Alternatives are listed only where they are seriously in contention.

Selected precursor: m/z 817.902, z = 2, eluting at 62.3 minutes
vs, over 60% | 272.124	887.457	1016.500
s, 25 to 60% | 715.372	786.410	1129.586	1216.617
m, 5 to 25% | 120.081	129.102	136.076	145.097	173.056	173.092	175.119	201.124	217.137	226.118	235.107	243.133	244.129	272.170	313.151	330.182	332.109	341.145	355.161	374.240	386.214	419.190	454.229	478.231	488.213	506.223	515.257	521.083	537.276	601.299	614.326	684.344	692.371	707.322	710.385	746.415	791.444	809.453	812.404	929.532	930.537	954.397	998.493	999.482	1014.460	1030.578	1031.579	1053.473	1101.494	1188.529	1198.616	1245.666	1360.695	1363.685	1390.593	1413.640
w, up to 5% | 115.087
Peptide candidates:
* DGVFSIETATVENPR, 99%
Chemical formula: C70H111N19O26
Matched intensity: 69%
Bond coverage: 13 of 14
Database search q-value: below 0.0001
Taxon: Paracoccus denitrificans
Measured neutral mass: 1633.789 Da
Residues whose order the peaks leave open: D1-G2
Fragment ions:
175.119: y1
272.170: y2
386.214: y3
515.257: y4
614.326: y5
715.372: y6
786.410: y7
887.457: y8
1016.500: y9
1129.586: y10
1216.617: y11
1363.685: y12
173.056: b2
272.124: b3
419.190: b4
506.223: b5
998.493: y9-H2O
999.482: y9-NH3
488.213: b5-H2O
601.299: b6-H2O
244.129: a3
478.231: a5
145.097: int(TA-CO)
173.092: int(TA)
201.124: int(SI)
235.107: int(FS)
243.133: int(IE)
341.145: int(ENP)
120.081: imm F

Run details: The sample was obtained from Paracoccus denitrificans SD1. Conditions of this sample: material: cells. The proteins were cleaved with trypsin. Acquisition details: instrument Orbitrap Exploris 480, fragmentation HCD.